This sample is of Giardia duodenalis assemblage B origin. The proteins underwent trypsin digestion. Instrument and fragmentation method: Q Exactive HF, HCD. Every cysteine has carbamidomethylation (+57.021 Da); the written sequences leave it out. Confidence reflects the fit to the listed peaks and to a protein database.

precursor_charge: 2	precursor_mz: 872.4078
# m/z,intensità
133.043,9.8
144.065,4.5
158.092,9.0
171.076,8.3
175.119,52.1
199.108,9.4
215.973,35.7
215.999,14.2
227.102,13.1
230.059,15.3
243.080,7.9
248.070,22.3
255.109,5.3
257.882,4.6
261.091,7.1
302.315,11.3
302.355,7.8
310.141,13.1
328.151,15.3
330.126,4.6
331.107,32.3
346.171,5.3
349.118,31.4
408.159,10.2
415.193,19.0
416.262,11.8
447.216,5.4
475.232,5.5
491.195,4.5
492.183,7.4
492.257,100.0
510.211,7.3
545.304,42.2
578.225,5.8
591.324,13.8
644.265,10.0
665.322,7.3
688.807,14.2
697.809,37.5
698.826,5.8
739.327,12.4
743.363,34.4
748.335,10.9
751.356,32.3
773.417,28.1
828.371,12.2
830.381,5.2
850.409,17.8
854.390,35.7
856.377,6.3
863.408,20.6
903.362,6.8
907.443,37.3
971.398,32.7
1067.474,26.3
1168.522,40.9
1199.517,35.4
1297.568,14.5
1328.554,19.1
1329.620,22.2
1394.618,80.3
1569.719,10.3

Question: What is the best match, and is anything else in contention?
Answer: [+42.0106]-TDRPSQEDLDELQR (prob. 99%)

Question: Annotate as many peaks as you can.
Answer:
  144.065 b1
  158.092 y1-NH3
  175.119 y1
  415.193 b3
  416.262 y3
  545.304 y4
  665.322 y11^2
  743.363 y12^2
  773.417 y6
  856.377 b7
  863.408 prec-H2O^2
  971.398 b8
  1067.474 b9-NH3
  1199.517 b10
  1328.554 b11
  1329.620 y11
  1569.719 b13

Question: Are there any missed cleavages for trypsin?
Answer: No.

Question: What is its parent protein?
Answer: Uncharacterized protein (QR46_3339, A0A132NSH6), residues 2 to 15.

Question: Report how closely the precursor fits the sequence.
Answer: That is an error of -3.5 ppm, since the calculated m/z is 872.4108.